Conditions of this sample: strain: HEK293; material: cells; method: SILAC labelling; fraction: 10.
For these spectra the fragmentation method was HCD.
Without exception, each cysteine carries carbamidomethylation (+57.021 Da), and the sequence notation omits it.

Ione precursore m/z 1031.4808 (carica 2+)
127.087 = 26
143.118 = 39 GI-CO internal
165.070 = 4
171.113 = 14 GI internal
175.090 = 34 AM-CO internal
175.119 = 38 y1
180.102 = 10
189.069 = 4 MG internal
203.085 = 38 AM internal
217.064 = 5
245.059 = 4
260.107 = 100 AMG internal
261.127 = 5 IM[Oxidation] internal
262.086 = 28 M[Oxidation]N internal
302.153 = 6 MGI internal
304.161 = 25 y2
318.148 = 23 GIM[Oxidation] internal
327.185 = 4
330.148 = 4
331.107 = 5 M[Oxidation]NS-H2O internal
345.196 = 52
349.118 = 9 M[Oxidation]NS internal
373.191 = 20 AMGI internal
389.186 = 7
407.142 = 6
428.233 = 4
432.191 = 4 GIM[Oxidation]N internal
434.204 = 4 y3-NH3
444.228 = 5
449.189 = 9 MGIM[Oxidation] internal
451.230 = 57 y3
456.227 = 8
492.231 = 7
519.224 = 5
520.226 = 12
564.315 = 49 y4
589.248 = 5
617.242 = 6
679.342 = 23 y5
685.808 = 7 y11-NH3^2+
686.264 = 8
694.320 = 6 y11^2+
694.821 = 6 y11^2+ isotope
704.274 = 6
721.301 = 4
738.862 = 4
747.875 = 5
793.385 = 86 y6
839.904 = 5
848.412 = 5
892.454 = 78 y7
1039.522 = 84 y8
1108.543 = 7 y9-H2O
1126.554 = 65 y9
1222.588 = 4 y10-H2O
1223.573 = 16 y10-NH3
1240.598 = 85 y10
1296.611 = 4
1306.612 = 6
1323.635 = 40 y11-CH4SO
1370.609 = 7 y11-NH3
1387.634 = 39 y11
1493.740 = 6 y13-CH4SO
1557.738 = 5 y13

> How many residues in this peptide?
18 residues in total.

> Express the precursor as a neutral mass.
2060.947 Da, the result of (m/z minus 1.00728) times 2.

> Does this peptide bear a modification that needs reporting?
Yes, the peptide bears oxidation on M8.

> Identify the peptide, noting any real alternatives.
SSKAMGIM[Oxidation]NSFVNDIFER (0.90)

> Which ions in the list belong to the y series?
y1, y2, y3, y4, y5, y6, y7, y8, y9, y10, y11 and y13.